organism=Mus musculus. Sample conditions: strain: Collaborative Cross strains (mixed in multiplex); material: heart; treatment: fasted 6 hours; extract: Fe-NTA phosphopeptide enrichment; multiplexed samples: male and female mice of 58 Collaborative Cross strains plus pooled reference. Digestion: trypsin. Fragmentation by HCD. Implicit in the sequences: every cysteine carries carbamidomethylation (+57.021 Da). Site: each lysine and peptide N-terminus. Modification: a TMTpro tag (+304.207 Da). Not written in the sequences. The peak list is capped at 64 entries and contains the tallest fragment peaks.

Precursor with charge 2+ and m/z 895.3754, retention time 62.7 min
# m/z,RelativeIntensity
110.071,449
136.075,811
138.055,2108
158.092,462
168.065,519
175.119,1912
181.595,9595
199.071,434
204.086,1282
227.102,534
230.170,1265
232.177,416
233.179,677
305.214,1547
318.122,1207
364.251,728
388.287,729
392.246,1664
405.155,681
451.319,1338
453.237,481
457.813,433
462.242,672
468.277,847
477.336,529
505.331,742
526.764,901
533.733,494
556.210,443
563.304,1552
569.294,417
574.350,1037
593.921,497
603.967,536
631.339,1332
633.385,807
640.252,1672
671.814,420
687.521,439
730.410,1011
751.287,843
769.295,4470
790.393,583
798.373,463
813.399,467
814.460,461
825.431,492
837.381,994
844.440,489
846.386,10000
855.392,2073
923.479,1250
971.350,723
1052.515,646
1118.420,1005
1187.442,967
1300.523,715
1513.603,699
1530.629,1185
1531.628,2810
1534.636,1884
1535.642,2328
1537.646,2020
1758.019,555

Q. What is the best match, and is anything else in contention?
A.
1. SLS(+79.97)FSDEMSSCR (very high)

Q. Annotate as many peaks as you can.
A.
p-98^2 846.386
y(6) 769.295
y(1) 175.119
y(5) 640.252
b(1) 392.246
tag ion 305.214
b(6)-98 923.479
y(2)-17 318.122
b(3)-98 574.350
y(9) 1118.420
y(10)-98 1187.442
y(6)-18 751.287
b(2) 505.331
a(1) 364.251
y(8) 971.350
y(11)-98 1300.523
y(3)-17 405.155
b(7)-98 1052.515
a(2) 477.336
y(1)-17 158.092

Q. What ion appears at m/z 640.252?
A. The signal at m/z 640.252 corresponds to y(5), namely the last 5 residues (MSSCR), charge 1+.

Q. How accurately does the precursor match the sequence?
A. The expected m/z is 895.3765, making the error -1.2 ppm.

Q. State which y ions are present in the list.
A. y1, y5, y6, y8 and y9.

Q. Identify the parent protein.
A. Protein FAM53B (Fam53b, Q8BGR5), residues 117 to 128.